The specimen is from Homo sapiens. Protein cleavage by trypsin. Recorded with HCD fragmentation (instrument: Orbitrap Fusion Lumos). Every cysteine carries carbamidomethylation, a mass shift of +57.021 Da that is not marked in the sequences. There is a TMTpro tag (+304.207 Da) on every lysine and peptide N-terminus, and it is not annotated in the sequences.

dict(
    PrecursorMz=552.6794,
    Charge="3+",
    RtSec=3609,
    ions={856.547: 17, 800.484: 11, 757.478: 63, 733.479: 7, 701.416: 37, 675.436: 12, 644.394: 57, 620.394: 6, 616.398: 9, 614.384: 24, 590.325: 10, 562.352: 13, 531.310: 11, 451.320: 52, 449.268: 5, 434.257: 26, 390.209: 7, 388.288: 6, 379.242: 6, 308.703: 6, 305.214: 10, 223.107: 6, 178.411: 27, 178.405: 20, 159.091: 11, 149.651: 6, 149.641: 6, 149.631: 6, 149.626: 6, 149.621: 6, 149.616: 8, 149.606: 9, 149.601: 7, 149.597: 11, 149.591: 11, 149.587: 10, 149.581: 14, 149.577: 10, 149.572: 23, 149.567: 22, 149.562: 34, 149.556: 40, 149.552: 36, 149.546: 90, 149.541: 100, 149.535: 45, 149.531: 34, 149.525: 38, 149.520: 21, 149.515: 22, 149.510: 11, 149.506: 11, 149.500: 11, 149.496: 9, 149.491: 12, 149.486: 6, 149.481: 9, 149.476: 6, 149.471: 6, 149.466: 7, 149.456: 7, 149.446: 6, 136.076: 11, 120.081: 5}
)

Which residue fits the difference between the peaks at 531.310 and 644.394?
A gap of 113.084 fits leucine or isoleucine (L/I), residue mass 113.084.

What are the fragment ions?
136.076 is imm. Y | 305.214 is cleaved tag | 434.257 is b1 | 451.320 is y1 | 531.310 is b2 | 614.384 is y2 | 616.398 is a3 | 644.394 is b3 | 701.416 is y3 | 757.478 is b4 | 800.484 is y4 | 856.547 is b5

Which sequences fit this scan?
EPILVVSYK, secure

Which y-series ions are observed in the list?
y1, y2, y3 and y4.

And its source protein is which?
Pseudouridylate synthase RPUSD2 (RPUSD2, Q8IZ73), residues 323 to 331.

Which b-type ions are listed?
b1, b2, b3, b4 and b5.

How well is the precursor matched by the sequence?
The error is +0.5 ppm, given a calculated m/z of 552.6791.